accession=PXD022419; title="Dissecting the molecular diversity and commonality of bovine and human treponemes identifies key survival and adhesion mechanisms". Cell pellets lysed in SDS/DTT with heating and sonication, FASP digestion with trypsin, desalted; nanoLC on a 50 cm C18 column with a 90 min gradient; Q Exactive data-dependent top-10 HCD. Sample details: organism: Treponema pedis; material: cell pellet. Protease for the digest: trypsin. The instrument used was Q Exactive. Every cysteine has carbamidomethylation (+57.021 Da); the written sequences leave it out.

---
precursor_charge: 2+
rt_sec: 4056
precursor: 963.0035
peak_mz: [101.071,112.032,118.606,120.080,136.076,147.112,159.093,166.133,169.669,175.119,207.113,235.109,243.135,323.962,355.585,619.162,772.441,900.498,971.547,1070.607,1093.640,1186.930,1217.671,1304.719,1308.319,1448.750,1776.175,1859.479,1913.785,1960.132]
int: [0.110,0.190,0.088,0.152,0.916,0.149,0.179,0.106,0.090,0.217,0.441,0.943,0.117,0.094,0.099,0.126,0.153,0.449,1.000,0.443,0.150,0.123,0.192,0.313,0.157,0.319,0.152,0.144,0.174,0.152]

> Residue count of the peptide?
Residue count: 18.

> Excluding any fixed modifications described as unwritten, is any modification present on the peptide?
No, none to report.

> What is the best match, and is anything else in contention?
YALEGSSFVAGAAVQWLR, probability 99%

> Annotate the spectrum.
971.547 is y9, 235.109 is b2, 136.076 is Y immonium, 900.498 is y8, 1070.607 is y10, 207.113 is a2, 1448.750 is y14, 1304.719 is y12, 175.119 is y1, 1217.671 is y11, 159.093 is W immonium, 772.441 is y6, 120.080 is F immonium, 243.135 is internal LE, 101.071 is Q immonium

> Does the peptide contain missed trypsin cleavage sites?
No missed sites.